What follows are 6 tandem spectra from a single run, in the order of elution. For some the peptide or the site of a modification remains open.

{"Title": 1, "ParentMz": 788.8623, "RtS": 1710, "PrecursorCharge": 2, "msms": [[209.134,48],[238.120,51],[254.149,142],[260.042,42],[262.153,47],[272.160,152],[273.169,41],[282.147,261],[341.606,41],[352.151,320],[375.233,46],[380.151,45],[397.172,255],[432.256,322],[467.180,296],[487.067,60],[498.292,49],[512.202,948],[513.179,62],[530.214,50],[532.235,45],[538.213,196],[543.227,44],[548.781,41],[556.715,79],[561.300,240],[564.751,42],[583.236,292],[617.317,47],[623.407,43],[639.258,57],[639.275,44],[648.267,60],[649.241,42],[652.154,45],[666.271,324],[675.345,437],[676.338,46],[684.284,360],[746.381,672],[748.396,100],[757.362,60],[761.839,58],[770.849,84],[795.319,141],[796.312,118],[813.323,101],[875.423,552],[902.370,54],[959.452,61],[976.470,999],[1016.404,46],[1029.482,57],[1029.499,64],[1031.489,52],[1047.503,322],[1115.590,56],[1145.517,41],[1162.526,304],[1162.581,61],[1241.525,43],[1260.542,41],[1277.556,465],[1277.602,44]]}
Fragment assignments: 262.153 = y2, 272.160 = a2, 282.147 = b2-H2O, 375.233 = y3, 397.172 = b3-H2O, 432.256 = y4, 512.202 = b4-H2O, 530.214 = b4, 561.300 = y5, 583.236 = b5-H2O, 639.275 = y12^2, 675.345 = y6, 684.284 = b6-H2O, 746.381 = y7, 813.323 = b7-H2O, 875.423 = y8, 902.370 = b8, 959.452 = y9-NH3, 976.470 = y9, 1016.404 = b9, 1029.499 = y10-H2O, 1047.503 = y10, 1145.517 = y11-NH3, 1162.526 = y11, 1260.542 = y12-NH3, 1277.556 = y12
Leading candidate: E[Carbamidomethyl]LDDATEANEGLSR (outside chance) or [Carbamidomethyl]-ELDDATEANEGLSR (outside chance)
The fragments leave the site open.

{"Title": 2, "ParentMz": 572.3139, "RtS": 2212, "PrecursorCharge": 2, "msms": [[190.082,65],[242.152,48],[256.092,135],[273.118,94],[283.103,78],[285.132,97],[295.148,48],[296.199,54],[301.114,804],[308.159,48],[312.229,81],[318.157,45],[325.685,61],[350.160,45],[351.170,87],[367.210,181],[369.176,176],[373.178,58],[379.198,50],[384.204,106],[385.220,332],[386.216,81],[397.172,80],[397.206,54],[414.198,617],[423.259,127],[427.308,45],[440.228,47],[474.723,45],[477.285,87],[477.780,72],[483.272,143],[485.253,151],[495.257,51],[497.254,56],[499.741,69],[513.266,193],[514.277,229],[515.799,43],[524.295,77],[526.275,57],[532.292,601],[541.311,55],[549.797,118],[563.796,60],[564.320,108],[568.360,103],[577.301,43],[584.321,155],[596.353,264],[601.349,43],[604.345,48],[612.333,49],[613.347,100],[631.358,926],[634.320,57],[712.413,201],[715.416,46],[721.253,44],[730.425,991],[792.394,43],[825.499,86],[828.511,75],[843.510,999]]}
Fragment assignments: 242.152 = int. QL, 273.118 = a2, 283.103 = b2-H2O, 301.114 = b2, 312.229 = int. LVV, 367.210 = y3-H2O, 384.204 = int. VFH, 385.220 = y3, 397.172 = b3-NH3, 414.198 = b3, 477.285 = y8-H2O^2, 477.780 = y8-NH3^2, 483.272 = int. VVFH, 485.253 = int. VFHT, 495.257 = b4-H2O, 513.266 = b4, 514.277 = y4-H2O, 532.292 = y4, 563.796 = precursor-NH3^2, 612.333 = b5, 613.347 = y5-H2O, 631.358 = y5, 712.413 = y6-H2O, 730.425 = y6, 825.499 = y7-H2O, 843.510 = y7
Leading candidate: [Carbamidomethyl]-DQLVVFHTK (favoured)

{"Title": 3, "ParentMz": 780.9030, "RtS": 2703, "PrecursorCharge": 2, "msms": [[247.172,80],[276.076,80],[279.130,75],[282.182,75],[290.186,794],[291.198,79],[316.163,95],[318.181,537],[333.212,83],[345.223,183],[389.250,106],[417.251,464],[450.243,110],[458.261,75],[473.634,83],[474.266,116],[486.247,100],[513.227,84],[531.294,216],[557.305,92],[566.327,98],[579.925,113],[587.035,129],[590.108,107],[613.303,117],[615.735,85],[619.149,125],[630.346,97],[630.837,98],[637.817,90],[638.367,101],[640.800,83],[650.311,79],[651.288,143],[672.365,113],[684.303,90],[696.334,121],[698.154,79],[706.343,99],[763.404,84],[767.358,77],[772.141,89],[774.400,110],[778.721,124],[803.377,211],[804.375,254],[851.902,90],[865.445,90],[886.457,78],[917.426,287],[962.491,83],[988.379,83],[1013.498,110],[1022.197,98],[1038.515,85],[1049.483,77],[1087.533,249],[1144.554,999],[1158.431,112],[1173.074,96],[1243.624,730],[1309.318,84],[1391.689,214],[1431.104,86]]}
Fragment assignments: 290.186 = a2, 318.181 = b2, 389.250 = a3, 417.251 = b3, 474.266 = b4, 531.294 = b5, 613.303 = y12-H2O^2, 803.377 = y7, 917.426 = y8, 1013.498 = y9-NH3, 1038.515 = b10-NH3, 1087.533 = y10, 1144.554 = y11, 1243.624 = y12
Leading candidate: [Carbamidomethyl]-IFVGGLNPEATEEK (uncertain)

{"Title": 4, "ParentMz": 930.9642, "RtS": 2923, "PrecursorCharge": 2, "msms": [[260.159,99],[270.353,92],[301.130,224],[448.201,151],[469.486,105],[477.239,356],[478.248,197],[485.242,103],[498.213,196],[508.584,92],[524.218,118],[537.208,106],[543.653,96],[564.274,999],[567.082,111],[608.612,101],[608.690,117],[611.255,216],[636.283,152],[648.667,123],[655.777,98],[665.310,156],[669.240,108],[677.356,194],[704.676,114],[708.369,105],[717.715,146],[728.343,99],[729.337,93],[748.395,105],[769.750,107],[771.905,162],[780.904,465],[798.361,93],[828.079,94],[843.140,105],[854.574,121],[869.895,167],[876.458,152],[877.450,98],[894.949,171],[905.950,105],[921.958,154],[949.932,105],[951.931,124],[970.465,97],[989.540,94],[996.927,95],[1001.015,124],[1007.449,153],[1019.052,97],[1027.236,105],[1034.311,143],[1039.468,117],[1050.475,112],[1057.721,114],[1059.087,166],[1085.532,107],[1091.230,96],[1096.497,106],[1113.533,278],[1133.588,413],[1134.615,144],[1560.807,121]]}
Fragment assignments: 301.130 = b2, 477.239 = y4, 524.218 = b5-H2O, 564.274 = y5, 611.255 = b6-H2O, 677.356 = y6, 728.343 = b7, 748.395 = y7, 771.905 = y16-H2O^2, 780.904 = y16^2, 876.458 = y8, 921.958 = precursor-H2O^2, 989.540 = y9, 1085.532 = a11, 1096.497 = b11-NH3, 1113.533 = b11, 1133.588 = y11, 1560.807 = y16
Leading candidate: [Carbamidomethyl]-WGPGSSVGSLQALSSSQR (uncertain)

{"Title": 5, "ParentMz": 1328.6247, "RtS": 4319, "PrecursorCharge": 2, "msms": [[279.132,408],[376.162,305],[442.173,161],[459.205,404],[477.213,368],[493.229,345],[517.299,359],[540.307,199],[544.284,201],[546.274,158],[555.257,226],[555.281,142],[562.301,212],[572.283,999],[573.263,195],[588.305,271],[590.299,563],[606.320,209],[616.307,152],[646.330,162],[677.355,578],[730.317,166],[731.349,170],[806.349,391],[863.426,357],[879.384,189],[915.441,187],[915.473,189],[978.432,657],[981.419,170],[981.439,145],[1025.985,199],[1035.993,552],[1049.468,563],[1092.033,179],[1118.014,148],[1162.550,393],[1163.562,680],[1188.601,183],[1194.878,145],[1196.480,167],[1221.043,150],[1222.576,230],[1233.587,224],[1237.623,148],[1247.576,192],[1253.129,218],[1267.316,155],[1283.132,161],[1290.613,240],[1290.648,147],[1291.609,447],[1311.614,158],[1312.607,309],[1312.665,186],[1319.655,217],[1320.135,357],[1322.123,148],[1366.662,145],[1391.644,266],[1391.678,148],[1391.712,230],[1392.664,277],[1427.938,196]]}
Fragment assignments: 493.229 = b4, 588.305 = b5-H2O, 606.320 = b5, 677.355 = b6, 806.349 = y7, 863.426 = b7, 978.432 = y9, 981.439 = y18-H2O^2, 1025.985 = y19^2, 1049.468 = y10, 1162.550 = y11, 1233.587 = y12, 1247.576 = b10-H2O, 1290.613 = y13, 1320.135 = precursor-NH3^2, 1366.662 = b11, 1391.644 = y14
Leading candidate: TIYDIAWC[Carbamidomethyl]Q[Deamidated]LTGALATAC[Carbamidomethyl]GDDAIR (uncertain) or TIYDIAWC[Carbamidomethyl]QLTGALATAC[Carbamidomethyl]GDDAIR isolated at M+1 (outside chance)
Either deamidation, or the instrument picked a heavier isotope.
Protein match: Probable cytosolic iron-sulfur protein assembly protein CIAO1 (CIAO1, O76071)

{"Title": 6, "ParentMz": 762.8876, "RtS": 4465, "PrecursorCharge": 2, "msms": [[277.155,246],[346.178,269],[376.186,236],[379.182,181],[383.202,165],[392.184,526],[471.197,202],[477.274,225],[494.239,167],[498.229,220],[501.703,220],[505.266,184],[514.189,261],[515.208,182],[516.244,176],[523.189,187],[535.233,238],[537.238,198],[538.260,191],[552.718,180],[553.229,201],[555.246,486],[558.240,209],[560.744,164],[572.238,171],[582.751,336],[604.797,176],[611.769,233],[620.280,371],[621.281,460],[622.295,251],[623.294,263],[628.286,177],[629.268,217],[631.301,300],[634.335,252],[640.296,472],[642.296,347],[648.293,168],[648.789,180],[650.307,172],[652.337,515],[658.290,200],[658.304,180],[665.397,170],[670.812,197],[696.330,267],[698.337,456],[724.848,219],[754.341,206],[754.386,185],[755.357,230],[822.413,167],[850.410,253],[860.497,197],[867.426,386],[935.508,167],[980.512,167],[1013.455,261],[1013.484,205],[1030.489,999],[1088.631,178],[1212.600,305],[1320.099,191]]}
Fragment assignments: 277.155 = b2, 376.186 = int. DLF, 392.184 = b3, 477.274 = y4-H2O, 505.266 = b4, 652.337 = b5, 755.357 = y6-NH3, 867.426 = b7, 1013.455 = b8-NH3, 1030.489 = b8, 1212.600 = b10-H2O
Leading candidate: YLDLFTNYISLY (secure)
Modifications: none; Formula: C75H105N13O21; Monoisotopic mass: 1523.7548 Da; Protein match: ER lumen protein-retaining receptor 1 (KDELR1, P24390)

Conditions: Sample source (organism): Homo sapiens. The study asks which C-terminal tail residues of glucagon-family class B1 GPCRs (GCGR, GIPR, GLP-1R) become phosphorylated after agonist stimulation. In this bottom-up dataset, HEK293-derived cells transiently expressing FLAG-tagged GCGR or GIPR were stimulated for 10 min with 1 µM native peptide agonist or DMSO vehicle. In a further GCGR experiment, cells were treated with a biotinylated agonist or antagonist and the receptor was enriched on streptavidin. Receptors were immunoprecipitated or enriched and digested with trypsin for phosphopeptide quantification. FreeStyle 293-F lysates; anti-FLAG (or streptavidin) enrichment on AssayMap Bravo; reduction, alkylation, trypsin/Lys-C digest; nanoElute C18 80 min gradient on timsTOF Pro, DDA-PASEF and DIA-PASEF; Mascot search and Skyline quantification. Sample details: strain: FreeStyle 293-F; material: cells; treatment: vehicle (DMSO); time: 10 min. Digestion enzyme: trypsin.